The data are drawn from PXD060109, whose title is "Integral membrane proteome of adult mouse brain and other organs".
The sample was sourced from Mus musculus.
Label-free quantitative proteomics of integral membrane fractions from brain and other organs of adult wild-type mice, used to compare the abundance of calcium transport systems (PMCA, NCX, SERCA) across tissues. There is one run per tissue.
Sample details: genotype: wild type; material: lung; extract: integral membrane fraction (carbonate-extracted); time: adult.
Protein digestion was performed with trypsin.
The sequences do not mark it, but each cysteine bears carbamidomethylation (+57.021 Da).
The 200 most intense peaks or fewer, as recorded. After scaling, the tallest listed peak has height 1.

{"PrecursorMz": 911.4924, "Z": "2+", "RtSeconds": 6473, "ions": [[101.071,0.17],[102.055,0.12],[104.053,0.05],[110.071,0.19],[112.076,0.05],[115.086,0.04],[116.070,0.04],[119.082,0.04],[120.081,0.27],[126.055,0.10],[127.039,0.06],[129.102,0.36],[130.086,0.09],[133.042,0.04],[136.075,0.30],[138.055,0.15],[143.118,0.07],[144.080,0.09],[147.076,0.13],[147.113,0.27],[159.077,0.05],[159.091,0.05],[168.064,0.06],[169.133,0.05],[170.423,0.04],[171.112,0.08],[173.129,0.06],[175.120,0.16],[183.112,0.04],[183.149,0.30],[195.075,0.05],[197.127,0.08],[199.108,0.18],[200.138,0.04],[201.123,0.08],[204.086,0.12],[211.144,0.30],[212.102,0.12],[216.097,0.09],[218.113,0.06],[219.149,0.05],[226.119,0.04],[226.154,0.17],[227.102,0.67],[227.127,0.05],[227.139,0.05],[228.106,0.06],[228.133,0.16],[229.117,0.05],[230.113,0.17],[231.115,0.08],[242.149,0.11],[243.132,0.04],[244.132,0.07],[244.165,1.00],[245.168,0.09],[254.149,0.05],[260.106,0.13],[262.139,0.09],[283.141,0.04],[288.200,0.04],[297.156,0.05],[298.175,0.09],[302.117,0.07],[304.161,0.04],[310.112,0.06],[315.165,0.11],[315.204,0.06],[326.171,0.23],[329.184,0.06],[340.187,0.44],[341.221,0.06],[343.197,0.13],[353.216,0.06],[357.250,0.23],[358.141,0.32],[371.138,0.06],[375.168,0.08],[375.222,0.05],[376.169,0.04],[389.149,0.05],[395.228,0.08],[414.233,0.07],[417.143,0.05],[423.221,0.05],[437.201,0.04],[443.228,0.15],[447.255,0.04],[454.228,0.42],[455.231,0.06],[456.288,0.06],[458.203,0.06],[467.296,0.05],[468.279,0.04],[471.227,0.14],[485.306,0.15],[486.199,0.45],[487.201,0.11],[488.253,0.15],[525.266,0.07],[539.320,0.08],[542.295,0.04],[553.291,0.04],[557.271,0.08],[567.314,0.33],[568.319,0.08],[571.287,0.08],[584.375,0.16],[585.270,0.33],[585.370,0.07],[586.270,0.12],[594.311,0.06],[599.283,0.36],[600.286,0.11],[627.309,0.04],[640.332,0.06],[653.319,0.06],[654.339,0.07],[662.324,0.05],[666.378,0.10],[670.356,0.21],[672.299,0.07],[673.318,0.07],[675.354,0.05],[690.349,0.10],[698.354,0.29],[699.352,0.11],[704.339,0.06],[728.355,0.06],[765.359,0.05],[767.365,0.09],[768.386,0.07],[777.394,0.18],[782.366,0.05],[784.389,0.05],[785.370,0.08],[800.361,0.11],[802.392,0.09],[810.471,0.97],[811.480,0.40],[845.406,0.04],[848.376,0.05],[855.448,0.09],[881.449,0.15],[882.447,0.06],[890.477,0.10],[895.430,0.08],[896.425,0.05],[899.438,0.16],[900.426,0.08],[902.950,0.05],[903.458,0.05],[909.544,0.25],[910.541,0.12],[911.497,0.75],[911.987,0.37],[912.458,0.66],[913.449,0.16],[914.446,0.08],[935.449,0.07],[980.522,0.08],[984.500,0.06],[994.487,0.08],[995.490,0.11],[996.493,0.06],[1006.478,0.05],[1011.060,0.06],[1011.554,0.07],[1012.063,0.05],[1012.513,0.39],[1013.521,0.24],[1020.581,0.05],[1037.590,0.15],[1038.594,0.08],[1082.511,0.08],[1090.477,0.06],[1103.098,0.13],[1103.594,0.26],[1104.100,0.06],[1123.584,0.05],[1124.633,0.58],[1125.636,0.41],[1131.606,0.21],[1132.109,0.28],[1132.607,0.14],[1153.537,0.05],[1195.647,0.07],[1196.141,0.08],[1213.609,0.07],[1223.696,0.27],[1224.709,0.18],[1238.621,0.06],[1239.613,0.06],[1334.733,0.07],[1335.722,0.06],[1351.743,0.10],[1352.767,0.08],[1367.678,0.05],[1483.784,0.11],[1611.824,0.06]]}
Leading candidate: LPEMQVSQVPEVQLPK [99%]
PTMs: none | Precursor mass error: -0.2 ppm | Share of listed intensity explained: 54% | Backbone bonds with an ion: 13 of 15 | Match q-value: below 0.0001 | Observed mass: 1820.970 Da
Peaks accounted for:
101.071 Q immonium
102.055 E immonium
104.053 M immonium
129.102 y1-H2O
130.086 y1-NH3
147.113 y1
183.149 a2
211.144 b2
226.154 y2-H2O
227.139 y2-NH3
244.165 y2
245.168 y2 isotope
297.156 int. QVS-H2O
315.165 int. QVS
326.171 int. VPE
340.187 b3
341.221 int. VQL
357.250 y3
358.141 int. PEM
371.138 int. EMQ-H2O
389.149 int. EMQ
414.233 int. VSQV
443.228 int. QVSQ
454.228 int. QVPE
455.231 int. QVPE isotope
467.296 y4-H2O
468.279 y4-NH3
471.227 b4
485.306 y4
486.199 int. PEMQ
487.201 int. PEMQ isotope
567.314 int. PEVQL
568.319 int. PEVQL isotope
571.287 a5
584.375 y5
585.270 int. PEMQV
586.270 int. PEMQV isotope
599.283 b5
600.286 b5 isotope
670.356 a6
672.299 int. PEMQVS
698.354 b6
699.352 b6 isotope
767.365 b7-H2O
810.471 y7
811.480 y7 isotope
895.430 b8-H2O
909.544 y8
910.541 y8 isotope
911.497 precursor^2
913.449 b8
914.446 b8 isotope
994.487 b9-H2O
995.490 b9-NH3
996.493 b9-NH3 isotope
1012.513 b9
1013.521 b9 isotope
1020.581 y9-NH3
1037.590 y9
1038.594 y9 isotope
1124.633 y10
1125.636 y10 isotope
1223.696 y11
1224.709 y11 isotope
1238.621 b11
1334.733 y12-NH3
1351.743 y12
1611.824 y14
Probable second peptide in the scan: DGHFTLFAPTNEAFEK, 2+, precursor 912.43. Ions: b3 310.112, y3 423.221, y8 935.449, y9 1006.478, y12 1367.678